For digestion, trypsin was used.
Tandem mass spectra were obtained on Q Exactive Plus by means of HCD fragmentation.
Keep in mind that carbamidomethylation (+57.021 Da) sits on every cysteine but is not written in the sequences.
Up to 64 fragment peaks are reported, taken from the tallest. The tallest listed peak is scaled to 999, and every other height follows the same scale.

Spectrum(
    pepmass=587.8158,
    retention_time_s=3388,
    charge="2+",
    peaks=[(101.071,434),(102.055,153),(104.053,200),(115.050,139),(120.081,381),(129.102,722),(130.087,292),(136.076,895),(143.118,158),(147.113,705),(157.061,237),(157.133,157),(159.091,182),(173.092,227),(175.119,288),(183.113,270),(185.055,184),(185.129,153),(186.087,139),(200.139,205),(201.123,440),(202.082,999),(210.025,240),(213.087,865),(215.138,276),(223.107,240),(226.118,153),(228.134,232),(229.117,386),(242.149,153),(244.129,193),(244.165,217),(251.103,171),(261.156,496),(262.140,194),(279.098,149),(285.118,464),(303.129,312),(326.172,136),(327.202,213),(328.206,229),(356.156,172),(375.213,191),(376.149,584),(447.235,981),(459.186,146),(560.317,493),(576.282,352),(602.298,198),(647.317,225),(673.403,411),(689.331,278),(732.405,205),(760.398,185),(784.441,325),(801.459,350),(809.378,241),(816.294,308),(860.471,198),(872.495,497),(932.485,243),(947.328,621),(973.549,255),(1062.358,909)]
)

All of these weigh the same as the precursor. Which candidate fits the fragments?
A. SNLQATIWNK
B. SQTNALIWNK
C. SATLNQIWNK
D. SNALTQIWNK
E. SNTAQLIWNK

Final answer: E, SNTAQLIWNK.

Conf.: 0.99
Matched peaks: y1+ at 147.113, y2+ at 261.156, y3+ at 447.235, y4+ at 560.317, y5+ at 673.403, y6+ at 801.459, y7+ at 872.495, y8+ at 973.549, b2+ at 202.082, b3+ at 303.129, y1-H2O+ at 129.102, y1-NH3+ at 130.087, y2-NH3+ at 244.129, y6-NH3+ at 784.441, b2-NH3+ at 185.055, b3-H2O+ at 285.118, b4-H2O+ at 356.156, Imm-Q at 101.071, Imm-W at 159.091